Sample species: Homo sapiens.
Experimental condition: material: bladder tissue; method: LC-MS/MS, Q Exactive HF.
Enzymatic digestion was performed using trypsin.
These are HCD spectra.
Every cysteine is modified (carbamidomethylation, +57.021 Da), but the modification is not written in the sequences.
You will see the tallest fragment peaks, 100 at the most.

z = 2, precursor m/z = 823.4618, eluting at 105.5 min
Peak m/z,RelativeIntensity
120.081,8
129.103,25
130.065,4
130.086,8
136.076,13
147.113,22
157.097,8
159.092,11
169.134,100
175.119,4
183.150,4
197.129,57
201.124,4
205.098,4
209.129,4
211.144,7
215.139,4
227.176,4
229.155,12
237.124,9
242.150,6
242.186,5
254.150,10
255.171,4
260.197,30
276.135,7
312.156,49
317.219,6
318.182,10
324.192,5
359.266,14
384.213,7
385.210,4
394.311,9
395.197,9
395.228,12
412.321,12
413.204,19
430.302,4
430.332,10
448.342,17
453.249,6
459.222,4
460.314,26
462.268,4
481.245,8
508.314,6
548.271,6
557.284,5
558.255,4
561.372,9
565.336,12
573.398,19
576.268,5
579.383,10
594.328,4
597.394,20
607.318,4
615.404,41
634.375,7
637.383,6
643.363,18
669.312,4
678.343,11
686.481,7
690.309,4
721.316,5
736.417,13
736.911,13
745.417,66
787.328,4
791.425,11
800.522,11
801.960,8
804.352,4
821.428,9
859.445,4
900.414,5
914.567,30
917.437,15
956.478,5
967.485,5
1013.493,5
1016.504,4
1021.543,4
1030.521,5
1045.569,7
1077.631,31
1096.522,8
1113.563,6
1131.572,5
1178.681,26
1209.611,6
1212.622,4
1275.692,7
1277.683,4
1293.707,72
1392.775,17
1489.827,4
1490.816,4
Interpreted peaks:
a1	129.103
y1-NH3	130.086
Imm-Y	136.076
y1	147.113
b1	157.097
y2-H2O	242.186
b2	254.150
y2	260.197
internal PVD	312.156
y3	359.266
internal PVDT	413.204
y4	460.314
y5	573.398
internal PVDTY	576.268
y6	686.481
internal PVDTYN	690.309
y13-H2O 2+	736.417
y13-NH3 2+	736.911
y13 2+	745.417
y7	800.522
y8	914.567
y9	1077.631
y10	1178.681
y11-H2O	1275.692
y11	1293.707
y12	1392.775
y13	1489.827
Proposed peptides: {"[+43.0058]-IPVDTYNNILTVLK": "99%"}
Mods: carbamylation on the N-terminus
Calculated monoisotopic mass: 1644.9087 Da
Explained intensity: 45%
Bond coverage: 13 of 13
Species: Homo sapiens
Precursor neutral mass: 1644.909 Da
Residues the ladder does not order: none